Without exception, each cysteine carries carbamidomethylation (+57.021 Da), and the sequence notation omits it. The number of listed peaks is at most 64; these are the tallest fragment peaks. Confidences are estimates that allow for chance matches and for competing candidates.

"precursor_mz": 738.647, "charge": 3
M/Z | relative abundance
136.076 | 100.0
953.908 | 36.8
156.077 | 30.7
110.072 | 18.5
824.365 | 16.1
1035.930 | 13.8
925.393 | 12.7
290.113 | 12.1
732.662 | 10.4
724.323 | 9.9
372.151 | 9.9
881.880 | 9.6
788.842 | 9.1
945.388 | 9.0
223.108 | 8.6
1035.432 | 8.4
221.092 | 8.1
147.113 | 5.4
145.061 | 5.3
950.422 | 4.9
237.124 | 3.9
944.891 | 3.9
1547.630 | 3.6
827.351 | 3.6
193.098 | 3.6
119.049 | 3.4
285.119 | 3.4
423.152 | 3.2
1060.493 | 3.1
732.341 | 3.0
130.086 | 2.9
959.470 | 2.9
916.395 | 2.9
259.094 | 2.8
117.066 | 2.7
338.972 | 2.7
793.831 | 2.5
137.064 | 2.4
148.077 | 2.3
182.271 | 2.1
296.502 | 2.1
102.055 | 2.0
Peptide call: GSYGSDAEEEEYRQQLSEH (0.99)
Modified residues: none; Formula: C91H132N26O39; Monoisotopic mass: 2212.9145 Da; Explained intensity: 83%; Bond coverage: 10 of 18; From protein: Tight junction protein 2 (TJP2, Q9UDY2); Species: Homo sapiens; Neutral mass: 2212.919 Da
Peak assignments:
  102.055 imm E
  110.072 imm H
  117.066 a2
  136.076 imm Y
  145.061 b2
  156.077 y1
  193.098 internal-YG-CO
  221.092 internal-YG
  259.094 internal-EE
  285.119 y2
  290.113 b3-H2O
  372.151 y3
  423.152 internal-YGSD
  724.323 y11 2+
  788.842 y12 2+
  824.365 y13 2+
  881.880 y14 2+
  916.395 y15-H2O 2+
  925.393 y15 2+
  944.891 y16-H2O 2+
  945.388 y16-NH3 2+
  953.908 y16 2+
  1035.432 y17 2+
  1035.930 y17 2+ isotope

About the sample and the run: The sample under study is from Homo sapiens. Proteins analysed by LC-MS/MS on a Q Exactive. Fragmented by HCD.